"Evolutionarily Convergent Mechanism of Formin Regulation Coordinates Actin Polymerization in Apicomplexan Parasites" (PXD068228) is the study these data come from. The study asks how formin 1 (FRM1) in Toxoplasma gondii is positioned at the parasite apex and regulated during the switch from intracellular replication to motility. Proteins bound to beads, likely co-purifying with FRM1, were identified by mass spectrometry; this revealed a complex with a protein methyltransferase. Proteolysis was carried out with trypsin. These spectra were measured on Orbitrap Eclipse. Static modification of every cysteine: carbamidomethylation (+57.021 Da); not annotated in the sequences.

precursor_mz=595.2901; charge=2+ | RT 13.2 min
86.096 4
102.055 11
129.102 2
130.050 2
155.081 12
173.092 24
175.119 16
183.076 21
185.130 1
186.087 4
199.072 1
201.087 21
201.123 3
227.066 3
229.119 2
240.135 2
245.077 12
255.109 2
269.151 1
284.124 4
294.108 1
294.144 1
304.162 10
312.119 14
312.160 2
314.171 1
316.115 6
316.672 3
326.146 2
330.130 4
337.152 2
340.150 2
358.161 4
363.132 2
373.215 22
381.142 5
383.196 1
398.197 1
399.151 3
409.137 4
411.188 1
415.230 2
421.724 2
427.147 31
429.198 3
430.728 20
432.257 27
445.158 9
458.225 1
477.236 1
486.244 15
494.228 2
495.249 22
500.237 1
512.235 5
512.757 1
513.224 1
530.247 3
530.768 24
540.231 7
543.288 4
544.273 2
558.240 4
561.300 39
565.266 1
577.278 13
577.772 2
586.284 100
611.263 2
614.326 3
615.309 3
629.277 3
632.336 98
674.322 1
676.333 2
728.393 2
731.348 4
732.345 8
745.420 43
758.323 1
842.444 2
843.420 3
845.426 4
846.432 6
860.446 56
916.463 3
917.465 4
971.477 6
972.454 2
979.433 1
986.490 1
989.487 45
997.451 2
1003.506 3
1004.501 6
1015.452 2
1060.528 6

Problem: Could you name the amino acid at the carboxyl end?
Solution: Arginine [R].

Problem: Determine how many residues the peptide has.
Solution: The peptide is 10 residues long.

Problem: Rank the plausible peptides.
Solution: EAEDLAEKER - 0.99

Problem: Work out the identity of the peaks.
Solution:
  86.096 imm(L/I)
  102.055 a1
  173.092 a2
  175.119 y1
  183.076 b2-H2O
  185.130 LA internal
  201.087 b2
  201.123 DL-CO internal
  227.066 ED-H2O internal
  229.119 DL internal
  245.077 ED internal
  304.162 y2
  312.119 b3-H2O
  314.171 LAE internal
  316.115 AED internal
  316.672 y5^2+
  330.130 b3
  340.150 EDL-H2O internal
  358.161 EDL internal
  373.215 y6^2+
  415.230 y3-NH3
  421.724 y7-H2O^2+
  427.147 b4-H2O
  429.198 AEDL internal
  430.728 y7^2+
  432.257 y3
  445.158 b4
  458.225 AEKE internal
  486.244 y8-H2O^2+
  495.249 y8^2+
  530.247 a5
  530.768 y9^2+
  540.231 b5-H2O
  543.288 y4-H2O
  544.273 y4-NH3
  558.240 b5
  561.300 y4
  586.284 prec-H2O^2+
  611.263 b6-H2O
  614.326 y5-H2O
  615.309 y5-NH3
  629.277 b6
  632.336 y5
  728.393 y6-NH3
  745.420 y6
  758.323 b7
  842.444 y7-H2O
  843.420 y7-NH3
  860.446 y7
  971.477 y8-H2O
  989.487 y8
  997.451 b9-H2O
  1015.452 b9
  1060.528 y9

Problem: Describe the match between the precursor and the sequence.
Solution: By calculation the m/z is 595.2884, which means an error of +2.9 ppm.

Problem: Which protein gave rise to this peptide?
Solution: GAP45 (TGME49_223940, S8GEQ1), residues 17 to 26.

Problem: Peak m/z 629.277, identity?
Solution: m/z 629.277 is identified as b6, representing the first 6 residues (EAEDLA), charge 1+.